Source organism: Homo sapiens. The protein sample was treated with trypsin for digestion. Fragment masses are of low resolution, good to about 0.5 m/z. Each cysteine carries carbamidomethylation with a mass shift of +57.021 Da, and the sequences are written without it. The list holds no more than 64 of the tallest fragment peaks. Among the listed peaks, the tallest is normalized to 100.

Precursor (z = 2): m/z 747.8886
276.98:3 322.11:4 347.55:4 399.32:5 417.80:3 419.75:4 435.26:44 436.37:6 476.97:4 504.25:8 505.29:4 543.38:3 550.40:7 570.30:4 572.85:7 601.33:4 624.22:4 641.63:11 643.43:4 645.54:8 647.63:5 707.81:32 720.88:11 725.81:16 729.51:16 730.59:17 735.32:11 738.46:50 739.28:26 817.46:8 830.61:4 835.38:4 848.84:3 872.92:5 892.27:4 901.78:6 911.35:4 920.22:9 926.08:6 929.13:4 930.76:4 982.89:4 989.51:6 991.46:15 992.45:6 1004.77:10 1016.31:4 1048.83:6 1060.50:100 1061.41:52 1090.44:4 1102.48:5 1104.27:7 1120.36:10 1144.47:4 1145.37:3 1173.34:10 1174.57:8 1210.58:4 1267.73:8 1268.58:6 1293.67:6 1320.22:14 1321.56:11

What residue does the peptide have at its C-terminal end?
Arginine, written R.

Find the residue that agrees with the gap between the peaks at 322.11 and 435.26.
Difference 113.15, in line with leucine or isoleucine (L/I) (residue mass 113.08).

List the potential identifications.
ARFEE(+14.02)LNADLFR [90%]

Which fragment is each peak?
- 322.11: y2 +FR
- 435.26: y3 +L
- 550.40: y4 +D
- 735.32: y6 +NA
- 991.46: y8 +E(+14.02)L
- 1120.36: y9 +E
- 1267.73: y10 +F
- 504.25: b4
- 1060.50: b9
- 1173.34: b10 +L
- 1102.48: y9-18
- 738.46: p-18(2+)
- 436.37: y3 isotope
- 992.45: y8 isotope
- 1061.41: b9 isotope
- 1268.58: y10 isotope

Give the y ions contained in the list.
y2, y3, y4, y6, y8, y9 and y10.

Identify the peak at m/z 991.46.
That peak, m/z 991.46, is y8: the last 8 residues (ELNADLFR), charge 1+.

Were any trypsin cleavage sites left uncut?
n = 1; after R2.

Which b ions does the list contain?
b4, b9 and b10.